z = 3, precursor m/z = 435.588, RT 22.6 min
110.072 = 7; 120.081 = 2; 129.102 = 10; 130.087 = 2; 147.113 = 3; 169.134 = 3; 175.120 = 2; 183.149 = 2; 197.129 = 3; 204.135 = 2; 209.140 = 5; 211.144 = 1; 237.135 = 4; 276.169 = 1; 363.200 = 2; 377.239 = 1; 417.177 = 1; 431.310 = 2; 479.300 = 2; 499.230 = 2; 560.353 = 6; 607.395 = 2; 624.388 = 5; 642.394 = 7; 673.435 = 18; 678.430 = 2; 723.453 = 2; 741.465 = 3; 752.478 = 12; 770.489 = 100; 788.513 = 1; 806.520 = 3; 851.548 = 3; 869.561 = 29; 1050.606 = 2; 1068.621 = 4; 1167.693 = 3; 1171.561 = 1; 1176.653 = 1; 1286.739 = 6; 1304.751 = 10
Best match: HVFDKAKFKGK (0.99)
Theoretical neutral mass: 1303.7401 Da
Bond coverage: 8 of 10
Precursor neutral mass: 1303.742 Da
Residues whose order the peaks leave open: F3-D4, F8-K9
Peak labels:
110.072	imm(H)
120.081	imm(F)
129.102	y1-H2O
130.087	y1-NH3
147.113	y1
204.135	y2
209.140	a2
237.135	b2
479.300	y4
499.230	b4
607.395	y5
678.430	y6
806.520	y7
1050.606	y9-H2O
1068.621	y9
1167.693	y10
1304.751	precursor

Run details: Sampled organism(s): Homo sapiens. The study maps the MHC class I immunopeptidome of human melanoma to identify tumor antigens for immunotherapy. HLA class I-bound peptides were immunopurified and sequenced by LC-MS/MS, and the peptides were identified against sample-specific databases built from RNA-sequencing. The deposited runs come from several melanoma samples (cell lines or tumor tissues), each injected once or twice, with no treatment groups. Experimental condition: extract: MHC class I immunoprecipitated peptides. No protease step here; the peptides were measured undigested. The spectra were recorded on orbitrap.